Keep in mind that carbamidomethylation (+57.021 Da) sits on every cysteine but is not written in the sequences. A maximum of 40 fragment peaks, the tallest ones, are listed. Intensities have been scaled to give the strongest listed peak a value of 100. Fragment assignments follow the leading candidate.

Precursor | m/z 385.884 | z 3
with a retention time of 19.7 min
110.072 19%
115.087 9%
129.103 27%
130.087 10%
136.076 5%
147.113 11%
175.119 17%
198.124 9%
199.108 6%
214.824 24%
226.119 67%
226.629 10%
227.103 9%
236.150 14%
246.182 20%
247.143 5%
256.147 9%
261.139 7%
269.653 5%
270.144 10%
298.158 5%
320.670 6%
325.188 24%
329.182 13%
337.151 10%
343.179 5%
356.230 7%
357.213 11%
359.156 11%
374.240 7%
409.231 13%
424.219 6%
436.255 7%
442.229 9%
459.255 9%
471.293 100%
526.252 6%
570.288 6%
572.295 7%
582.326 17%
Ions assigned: y1 = 147.113 | y2 = 246.182 | y3 = 374.240 | y4 = 471.293 | y4++ = 236.150 | b2++ = 129.103 | b4 = 459.255 | b6++ = 343.179 | y1-NH3 = 130.087 | y3-H2O = 356.230 | y3-NH3 = 357.213 | y5-H2O = 582.326 | b4-NH3 = 442.229 | b5-H2O++ = 269.653 | b5-NH3++ = 270.144 | internal-PQ-CO = 198.124 | internal-PE-CO = 199.108 | internal-PQ = 226.119 | internal-PE = 227.103 | internal-PQV = 325.188
Proposed peptide: KKDSPEPQVK (99%)
Mods: none
Calculated mass: 1154.6295 Da
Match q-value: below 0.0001
Protein match: Calmin (CLMN, Q96JQ2)
Position in protein: 616-625
Order not shown by the fragments: D3-S4, P5-E6

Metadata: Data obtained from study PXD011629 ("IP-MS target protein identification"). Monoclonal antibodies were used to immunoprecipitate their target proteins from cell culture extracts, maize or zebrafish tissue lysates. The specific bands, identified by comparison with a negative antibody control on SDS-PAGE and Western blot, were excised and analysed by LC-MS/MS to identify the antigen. The protease used was trypsin. For these spectra the fragmentation method was HCD.